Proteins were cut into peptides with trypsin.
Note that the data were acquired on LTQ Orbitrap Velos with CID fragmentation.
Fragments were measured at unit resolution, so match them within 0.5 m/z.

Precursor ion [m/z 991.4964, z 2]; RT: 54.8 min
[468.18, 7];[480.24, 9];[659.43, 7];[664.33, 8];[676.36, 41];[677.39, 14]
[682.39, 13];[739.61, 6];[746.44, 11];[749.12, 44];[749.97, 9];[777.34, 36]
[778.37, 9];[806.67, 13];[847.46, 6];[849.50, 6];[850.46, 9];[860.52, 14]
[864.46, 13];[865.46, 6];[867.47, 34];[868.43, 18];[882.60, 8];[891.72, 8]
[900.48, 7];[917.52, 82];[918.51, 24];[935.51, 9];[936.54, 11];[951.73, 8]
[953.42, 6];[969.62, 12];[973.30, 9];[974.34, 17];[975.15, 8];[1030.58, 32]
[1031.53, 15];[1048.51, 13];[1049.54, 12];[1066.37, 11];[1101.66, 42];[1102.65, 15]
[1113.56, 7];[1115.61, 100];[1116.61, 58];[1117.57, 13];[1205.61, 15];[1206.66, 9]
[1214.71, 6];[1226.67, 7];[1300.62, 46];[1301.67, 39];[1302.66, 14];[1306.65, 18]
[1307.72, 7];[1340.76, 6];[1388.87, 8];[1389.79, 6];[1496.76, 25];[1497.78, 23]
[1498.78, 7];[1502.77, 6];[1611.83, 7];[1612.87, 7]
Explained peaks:
480.24  y4
676.36  y6 +PV
777.34  y7 +T
1115.61  y10 +PQI
1300.62  y12 +GQ
1496.76  y14 +PV
749.12  y14++
1611.83  y15 +D
806.67  y15++
891.72  y17++ +GI
682.39  b7
867.47  b9 +GQ
1205.61  b12 +PQI
1306.65  b13 +T
1502.77  b15 +PV
659.43  y6-NH3
1226.67  y11-NH3
882.60  y17-H2O++
468.18  b5-H2O
664.33  b7-H2O
849.50  b9-H2O
850.46  b9-NH3
677.39  y6 isotope
778.37  y7 isotope
868.43  b9 isotope
1116.61  y10 isotope
1206.66  b12 isotope
1301.67  y12 isotope
1307.72  b13 isotope
1497.78  y14 isotope
1612.87  y15 isotope
Peptide call: EAGIDPVGQPQITPVSMDK
Conf.: 99%
Calculated mass: 1980.9826 Da
Precursor error: -2.2 ppm
Share of listed intensity explained: 59%
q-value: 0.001